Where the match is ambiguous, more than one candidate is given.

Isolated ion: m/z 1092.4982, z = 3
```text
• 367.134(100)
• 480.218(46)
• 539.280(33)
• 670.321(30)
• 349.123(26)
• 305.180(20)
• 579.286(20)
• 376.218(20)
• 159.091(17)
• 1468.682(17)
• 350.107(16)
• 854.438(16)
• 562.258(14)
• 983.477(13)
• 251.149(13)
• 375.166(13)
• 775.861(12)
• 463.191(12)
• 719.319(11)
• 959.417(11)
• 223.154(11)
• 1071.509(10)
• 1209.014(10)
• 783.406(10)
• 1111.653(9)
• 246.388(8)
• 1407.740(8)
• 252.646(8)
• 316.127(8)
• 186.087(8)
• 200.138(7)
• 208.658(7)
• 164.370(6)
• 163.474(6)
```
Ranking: {"DNHIVYSLHGDGELQEGQNWEAIMYASAK": 0.90}
Modified residues: none
Theoretical neutral mass: 3274.4989 Da
Matched intensity: 83%
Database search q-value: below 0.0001
Source protein: Transketolase domain protein (Fjoh_0048, A5FNX7)
Measured neutral mass: 3274.473 Da
What each peak is:
b3	367.134
b4	480.218
y5	539.280
y6	670.321
b3-H2O	349.123
y3	305.180
b5	579.286
y4	376.218
imm W	159.091
y13	1468.682
b3-NH3	350.107
y8	854.438
b5-NH3	562.258
y9	983.477
internal HI	251.149
b14^2	775.861
b4-NH3	463.191
b13^2	719.319
internal HI-CO	223.154
y7	783.406
internal WE	316.127
internal GQ	186.087
y2-H2O	200.138

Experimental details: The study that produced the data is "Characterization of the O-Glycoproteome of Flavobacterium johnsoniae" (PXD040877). Organism(s): Flavobacterium johnsoniae UW101. Sample details: strain: UW101; material: soluble fraction; extract: SDS-PAGE gel bands, trypsin digest. The protein sample was treated with trypsin for digestion. Acquisition was done on Orbitrap Fusion Lumos.